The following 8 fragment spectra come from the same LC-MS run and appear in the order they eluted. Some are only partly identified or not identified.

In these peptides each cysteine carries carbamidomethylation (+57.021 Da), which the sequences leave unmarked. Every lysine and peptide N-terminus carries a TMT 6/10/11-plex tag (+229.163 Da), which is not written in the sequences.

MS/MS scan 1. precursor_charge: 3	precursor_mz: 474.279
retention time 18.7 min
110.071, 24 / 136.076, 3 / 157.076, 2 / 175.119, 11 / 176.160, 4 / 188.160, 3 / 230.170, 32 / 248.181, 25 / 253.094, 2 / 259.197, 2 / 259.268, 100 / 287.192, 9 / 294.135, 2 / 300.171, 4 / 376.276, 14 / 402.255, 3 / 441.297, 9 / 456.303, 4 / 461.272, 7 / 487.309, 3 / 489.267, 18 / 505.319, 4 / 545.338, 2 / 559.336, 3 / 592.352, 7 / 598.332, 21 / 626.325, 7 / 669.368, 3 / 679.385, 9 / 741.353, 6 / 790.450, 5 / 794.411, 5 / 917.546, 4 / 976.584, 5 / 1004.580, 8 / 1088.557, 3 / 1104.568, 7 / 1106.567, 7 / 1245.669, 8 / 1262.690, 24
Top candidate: SKENSLER
Est. probability: 90%
Elemental formula: C54[13C]8H107N15[15N]2O20; Calculated monoisotopic mass: 1419.8087 Da; Protein match: DNA ligase (ligA, O31498); Order taken from the database: S1-E3
Fragment matches:
230.170 → intact tag
175.119 → y1
1004.580 → b5
976.584 → a5
917.546 → b4
559.336 → b6 2+
402.255 → b3 2+

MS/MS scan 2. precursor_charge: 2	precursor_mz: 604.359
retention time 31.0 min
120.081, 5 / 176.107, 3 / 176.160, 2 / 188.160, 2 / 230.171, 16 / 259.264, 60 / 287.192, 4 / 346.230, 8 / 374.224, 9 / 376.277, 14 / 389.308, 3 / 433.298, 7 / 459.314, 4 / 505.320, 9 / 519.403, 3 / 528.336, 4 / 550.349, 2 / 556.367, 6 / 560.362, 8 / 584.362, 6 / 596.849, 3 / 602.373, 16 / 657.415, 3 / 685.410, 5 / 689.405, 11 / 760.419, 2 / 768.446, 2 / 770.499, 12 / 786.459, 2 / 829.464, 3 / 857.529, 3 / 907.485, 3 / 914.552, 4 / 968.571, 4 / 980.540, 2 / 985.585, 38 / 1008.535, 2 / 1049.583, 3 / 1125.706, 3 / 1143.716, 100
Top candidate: GSPITM[Oxidation]K
Est. probability: 90%
Elemental formula: C47[13C]8H96N10[15N]2O15S; Calculated monoisotopic mass: 1206.7048 Da; Protein match: Stage V sporulation protein AE (spoVAEA, P40870); Order taken from the database: P3-I4
Fragment matches:
230.171 → intact tag
376.277 → y1
770.499 → y5-CH4SO
374.224 → b2
346.230 → a2
560.362 → y3-CH4SO
584.362 → b4
556.367 → a4
685.410 → b5
459.314 → y2-CH4SO
287.192 → b1
657.415 → a5
857.529 → y6-CH4SO
768.446 → b6-CH4SO

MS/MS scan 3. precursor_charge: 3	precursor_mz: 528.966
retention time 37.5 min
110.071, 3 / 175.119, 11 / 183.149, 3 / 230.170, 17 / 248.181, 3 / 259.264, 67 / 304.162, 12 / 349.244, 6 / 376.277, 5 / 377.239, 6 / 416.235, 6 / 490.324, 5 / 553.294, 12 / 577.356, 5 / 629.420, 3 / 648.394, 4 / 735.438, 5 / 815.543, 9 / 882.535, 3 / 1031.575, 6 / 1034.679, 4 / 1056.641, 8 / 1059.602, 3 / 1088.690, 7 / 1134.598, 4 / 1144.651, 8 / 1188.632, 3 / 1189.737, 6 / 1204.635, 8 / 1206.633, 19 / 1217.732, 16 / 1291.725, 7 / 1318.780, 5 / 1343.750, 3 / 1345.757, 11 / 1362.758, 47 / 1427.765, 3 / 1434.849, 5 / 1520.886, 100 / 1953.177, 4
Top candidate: FISAM[Oxidation]KEER
Est. probability: 90%
Elemental formula: C64[13C]8H119N15[15N]2O20S; Calculated monoisotopic mass: 1583.8747 Da; Protein match: 6-phosphogluconate dehydrogenase, NADP(+)-dependent, decarboxylating (gndA, P80859); Order taken from the database: M5-E7
Fragment matches:
230.170 → intact tag
1217.732 → b7-CH4SO
304.162 → y2
175.119 → y1
1144.651 → y8-CH4SO
1088.690 → b6-CH4SO
377.239 → b1
1031.575 → y7-CH4SO
349.244 → a1
577.356 → b3
490.324 → b2
648.394 → b4

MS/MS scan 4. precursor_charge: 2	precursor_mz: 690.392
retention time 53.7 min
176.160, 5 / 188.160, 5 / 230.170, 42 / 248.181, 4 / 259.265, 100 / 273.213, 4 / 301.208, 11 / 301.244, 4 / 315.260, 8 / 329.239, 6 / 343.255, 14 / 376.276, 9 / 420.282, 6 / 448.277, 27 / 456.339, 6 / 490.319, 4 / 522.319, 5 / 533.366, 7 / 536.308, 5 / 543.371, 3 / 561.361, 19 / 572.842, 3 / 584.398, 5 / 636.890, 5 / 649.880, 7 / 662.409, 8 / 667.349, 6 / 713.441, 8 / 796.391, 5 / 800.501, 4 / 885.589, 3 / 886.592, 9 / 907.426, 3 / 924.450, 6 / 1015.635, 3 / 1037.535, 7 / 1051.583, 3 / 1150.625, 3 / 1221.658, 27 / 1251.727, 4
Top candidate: LIQEMCK
Est. probability: 99%
Elemental formula: C54[13C]8H108N12[15N]2O16S2; Calculated monoisotopic mass: 1378.7718 Da; Protein match: Probable inactive metalloprotease YmfF (ymfF, O31764); Order taken from the database: none
Fragment matches:
230.170 → intact tag
343.255 → b1
376.276 → y1
315.260 → a1
713.441 → b4
1037.535 → y6
924.450 → y5
456.339 → b2
667.349 → y3
536.308 → y2
796.391 → y4
584.398 → b3
907.426 → y5-NH3

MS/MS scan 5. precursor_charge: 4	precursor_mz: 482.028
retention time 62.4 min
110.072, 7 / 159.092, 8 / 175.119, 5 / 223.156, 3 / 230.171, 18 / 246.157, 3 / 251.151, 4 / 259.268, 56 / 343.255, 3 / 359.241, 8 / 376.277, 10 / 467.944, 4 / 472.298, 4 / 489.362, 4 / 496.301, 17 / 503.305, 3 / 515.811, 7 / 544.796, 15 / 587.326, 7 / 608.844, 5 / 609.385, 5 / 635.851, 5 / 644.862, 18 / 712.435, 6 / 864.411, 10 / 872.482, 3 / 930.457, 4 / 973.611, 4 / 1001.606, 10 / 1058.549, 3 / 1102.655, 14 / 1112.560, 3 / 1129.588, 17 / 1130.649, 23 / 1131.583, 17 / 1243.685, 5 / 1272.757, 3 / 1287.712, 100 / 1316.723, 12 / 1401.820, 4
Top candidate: LEDGKEWLHIAR
Est. probability: 90%
Elemental formula: C82[13C]8H143N21[15N]2O23; Calculated monoisotopic mass: 1924.0936 Da; Protein match: 2-oxoglutarate dehydrogenase E1 component (odhA, P23129); Order taken from the database: G4-K5
Fragment matches:
1130.649 → b6
230.171 → intact tag
496.301 → y4
1102.655 → a6
1316.723 → b7
1001.606 → b5
359.241 → y3
159.092 → immonium W
587.326 → b3
110.072 → immonium H
175.119 → y1
609.385 → y5
973.611 → a5
472.298 → b2
343.255 → b1
246.157 → y2

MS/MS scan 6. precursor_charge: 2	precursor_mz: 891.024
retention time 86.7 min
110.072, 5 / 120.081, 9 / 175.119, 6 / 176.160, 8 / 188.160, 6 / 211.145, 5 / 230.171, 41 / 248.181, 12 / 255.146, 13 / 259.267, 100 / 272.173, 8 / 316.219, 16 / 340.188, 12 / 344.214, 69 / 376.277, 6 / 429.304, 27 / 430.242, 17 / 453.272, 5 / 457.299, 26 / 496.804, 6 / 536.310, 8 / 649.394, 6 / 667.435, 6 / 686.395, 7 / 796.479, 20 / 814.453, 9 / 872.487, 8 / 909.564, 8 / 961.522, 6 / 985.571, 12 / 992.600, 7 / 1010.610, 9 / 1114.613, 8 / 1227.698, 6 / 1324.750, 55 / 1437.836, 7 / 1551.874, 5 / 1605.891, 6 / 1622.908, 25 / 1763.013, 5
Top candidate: NLPLELTLVEASPR
Est. probability: 99%
Elemental formula: C77[13C]4H138N19[15N]O24; Calculated monoisotopic mass: 1780.0297 Da; Protein match: Coproporphyrinogen III oxidase (cgoX, P32397); Order taken from the database: L8-E10, A11-S12
Fragment matches:
344.214 → b1
1324.750 → y12
230.171 → intact tag
429.304 → a2
457.299 → b2
796.479 → b5
430.242 → y4
316.219 → a1
255.146 → y2-NH3
985.571 → y9
340.188 → int PLE
1010.610 → b7
1114.613 → y10
872.487 → y8
272.173 → y2
909.564 → b6
1437.836 → y13
992.600 → b7-H2O
175.119 → y1
1227.698 → y11
667.435 → b4
453.272 → int LPLE
211.145 → int LP

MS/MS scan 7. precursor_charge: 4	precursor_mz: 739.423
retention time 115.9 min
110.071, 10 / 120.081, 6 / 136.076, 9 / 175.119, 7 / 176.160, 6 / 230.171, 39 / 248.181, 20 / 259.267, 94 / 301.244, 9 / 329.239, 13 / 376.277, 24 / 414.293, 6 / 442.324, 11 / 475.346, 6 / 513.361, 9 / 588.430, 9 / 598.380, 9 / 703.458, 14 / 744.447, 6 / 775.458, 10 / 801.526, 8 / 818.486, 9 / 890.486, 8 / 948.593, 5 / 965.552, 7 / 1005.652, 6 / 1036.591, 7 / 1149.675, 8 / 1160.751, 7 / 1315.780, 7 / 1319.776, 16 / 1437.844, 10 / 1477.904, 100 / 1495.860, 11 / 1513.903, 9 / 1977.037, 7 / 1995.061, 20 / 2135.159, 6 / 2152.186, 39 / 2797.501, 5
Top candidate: AIPLEVSGPFHSELM[Oxidation]KPAAEK
Est. probability: 50%
Competing matches: VENPIEVWKQRANQLSNNK (confidence 10%); LAVQHFSLVINSRNLDNIESVK (confidence 5%)
Another sequence also explains some of the peaks.
Fragment matches (best match):
230.171 → intact tag
376.277 → y1
110.071 → immonium H
1513.903 → y10-CH4SO
414.293 → b2
744.447 → y5
120.081 → immonium F

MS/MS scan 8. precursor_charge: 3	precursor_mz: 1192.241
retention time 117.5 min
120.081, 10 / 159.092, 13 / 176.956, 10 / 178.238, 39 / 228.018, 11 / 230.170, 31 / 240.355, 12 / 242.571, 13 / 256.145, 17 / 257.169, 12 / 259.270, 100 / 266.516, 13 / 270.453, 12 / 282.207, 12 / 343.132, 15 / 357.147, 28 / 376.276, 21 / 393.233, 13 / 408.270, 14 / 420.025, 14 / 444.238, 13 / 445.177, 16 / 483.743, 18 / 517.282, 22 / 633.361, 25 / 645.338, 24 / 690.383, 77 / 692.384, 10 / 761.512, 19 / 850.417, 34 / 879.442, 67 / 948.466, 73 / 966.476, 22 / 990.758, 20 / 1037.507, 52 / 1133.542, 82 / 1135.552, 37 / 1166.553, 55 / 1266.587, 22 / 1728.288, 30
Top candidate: ATDQSFSAETSEGVVLADFWAPWCGPCK
Est. probability: 90%
Elemental formula: C154[13C]8H238N36[15N]2O49S2; Calculated monoisotopic mass: 3573.6950 Da; Protein match: Thioredoxin (trxA, P14949); Order taken from the database: A1-D3, S5-F6, T10-A21, P22-W23, P26-C27
Fragment matches:
1133.542 → y7
690.383 → y4
948.466 → b7-H2O
879.442 → b6
1166.553 → b9
1037.507 → b8
850.417 → y5
230.170 → intact tag
633.361 → y3
645.338 → b4
517.282 → b3
966.476 → b7
376.276 → y1
159.092 → immonium W
120.081 → immonium F

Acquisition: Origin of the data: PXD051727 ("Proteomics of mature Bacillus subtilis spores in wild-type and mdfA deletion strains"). Biological source: Bacillus subtilis PY79. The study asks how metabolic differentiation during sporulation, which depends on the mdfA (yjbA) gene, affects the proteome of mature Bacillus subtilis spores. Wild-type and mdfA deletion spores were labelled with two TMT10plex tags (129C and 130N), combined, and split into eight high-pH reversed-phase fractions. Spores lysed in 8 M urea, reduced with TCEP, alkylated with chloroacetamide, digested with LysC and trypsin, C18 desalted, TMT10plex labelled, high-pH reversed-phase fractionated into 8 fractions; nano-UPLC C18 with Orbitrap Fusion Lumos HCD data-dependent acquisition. Conditions of this sample: strain: PY79; material: mature spores; extract: high pH reversed-phase peptide fraction; fraction: 5. The proteins were cleaved with trypsin.